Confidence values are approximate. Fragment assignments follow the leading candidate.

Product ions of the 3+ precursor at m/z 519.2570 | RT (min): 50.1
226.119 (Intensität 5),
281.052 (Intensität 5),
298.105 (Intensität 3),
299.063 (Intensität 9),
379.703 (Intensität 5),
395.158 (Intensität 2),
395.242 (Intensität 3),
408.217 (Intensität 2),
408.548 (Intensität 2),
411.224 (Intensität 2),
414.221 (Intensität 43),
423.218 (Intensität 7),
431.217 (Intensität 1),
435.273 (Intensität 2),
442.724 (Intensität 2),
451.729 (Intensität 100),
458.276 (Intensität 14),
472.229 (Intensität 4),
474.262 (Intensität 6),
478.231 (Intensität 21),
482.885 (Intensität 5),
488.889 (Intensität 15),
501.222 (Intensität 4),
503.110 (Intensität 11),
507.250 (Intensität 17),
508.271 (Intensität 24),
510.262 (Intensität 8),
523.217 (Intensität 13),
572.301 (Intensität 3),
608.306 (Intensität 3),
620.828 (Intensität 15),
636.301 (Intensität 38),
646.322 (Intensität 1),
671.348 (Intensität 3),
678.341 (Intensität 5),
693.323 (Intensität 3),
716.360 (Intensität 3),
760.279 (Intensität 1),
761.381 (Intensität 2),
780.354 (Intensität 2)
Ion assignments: 226.119 -> int. PQ, 298.105 -> b3-H2O, 379.703 -> y6(2+), 395.158 -> b4-H2O, 414.221 -> y11(3+), 423.218 -> y7(2+), 435.273 -> y3, 442.724 -> y8-H2O(2+), 451.729 -> y8(2+), 508.271 -> y9(2+), 523.217 -> b5-H2O, 572.301 -> y10(2+), 620.828 -> y11(2+), 636.301 -> b6-H2O, 678.341 -> y12(2+), 693.323 -> b7-H2O, 780.354 -> b8-H2O
Top candidate: EADPQLGSHADLFR - 99%
Mods: none; Chemical formula: C67H102N20O23; Precursor mass error: +4.2 ppm; Cleavages seen: 8 of 13; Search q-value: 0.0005

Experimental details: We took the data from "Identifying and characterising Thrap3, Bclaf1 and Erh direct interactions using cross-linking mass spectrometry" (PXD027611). The sample was sourced from Mus musculus. Sample details: strain: mouse embryonic stem cells; material: nuclear extract; treatment: DSSO cross-linking; extract: anti-ARID1A immunoprecipitation, high-pH reversed-phase fractionated. Peptides were generated by digestion with trypsin. The peptide ions were fragmented by CID; the mass spectrometer was Orbitrap Fusion Lumos.